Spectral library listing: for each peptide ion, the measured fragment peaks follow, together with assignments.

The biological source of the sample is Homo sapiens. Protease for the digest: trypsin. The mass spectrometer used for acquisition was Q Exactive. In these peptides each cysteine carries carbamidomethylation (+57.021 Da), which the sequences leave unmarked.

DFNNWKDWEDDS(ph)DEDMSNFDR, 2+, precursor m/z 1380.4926
pk 437.21 4 y3,
pk 446.16 3,
pk 491.19 11 b4,
pk 551.25 6 y4,
pk 615.22 2,
pk 632.24 9,
pk 638.29 15 y5,
pk 643.22 2,
pk 649.27 4 a5,
pk 660.24 6 b5-NH3,
pk 677.26 14 b5,
pk 752.30 1 y6-NH3,
pk 769.32 39 y6,
pk 788.33 7 b6-NH3,
pk 805.36 2 b6,
pk 815.34 1,
pk 849.32 2,
pk 876.37 2,
pk 884.36 15 y7,
pk 902.38 5 b7-H2O,
pk 903.36 10 b7-NH3,
pk 920.39 24 b7,
pk 993.38 5 y16-H3PO4++,
pk 994.38 6,
pk 1013.40 28 y8,
pk 1078.47 3 a8,
pk 1086.41 6 y17-H3PO4++,
pk 1106.46 8 b8,
pk 1128.43 15 y9,
pk 1135.91 3,
pk 1143.94 7,
pk 1197.44 22 y10-H3PO4,
pk 1200.45 4 y19-H3PO4++,
pk 1215.45 6,
pk 1235.51 4 b9,
pk 1265.49 3,
pk 1274.49 7,
pk 1288.99 2,
pk 1295.43 9 y10,
pk 1312.48 50 y11-H3PO4,
pk 1313.98 6 y20-H2O++,
pk 1322.49 51,
pk 1331.50 100 p-H3PO4++,
pk 1350.54 4 b10,
pk 1410.47 9 y11,
pk 1427.50 44 y12-H3PO4,
pk 1466.57 4,
pk 1538.53 14,
pk 1556.55 46 y13-H3PO4,
pk 1742.62 81 y14-H3PO4,
pk 1760.61 9,
pk 1840.62 24 y14,
pk 1857.65 94 y15-H3PO4,
pk 1985.75 44 y16-H3PO4
Certainty: very high

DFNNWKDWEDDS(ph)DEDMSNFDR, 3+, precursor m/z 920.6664
pk 429.14 9,
pk 437.22 18 y3,
pk 474.17 5 b4-NH3,
pk 491.19 11 b4,
pk 526.13 8,
pk 544.14 8,
pk 551.26 26 y4,
pk 620.27 9 y5-H2O,
pk 632.24 5,
pk 638.29 79 y5,
pk 649.27 9 a5,
pk 677.27 14 b5,
pk 695.31 5,
pk 769.32 72 y6,
pk 805.46 15,
pk 823.47 20,
pk 871.92 8,
pk 884.36 100 y7,
pk 903.36 6 b7-NH3,
pk 973.36 11,
pk 993.38 18 y16-H3PO4++,
pk 995.39 26 y8-H2O,
pk 1013.40 44 y8,
pk 1088.44 11,
pk 1106.47 11 b8,
pk 1128.43 14 y9,
pk 1197.44 18 y10-H3PO4,
pk 1295.45 10 y10,
pk 1312.48 45 y11-H3PO4,
pk 1427.49 59 y12-H3PO4
Certainty: very high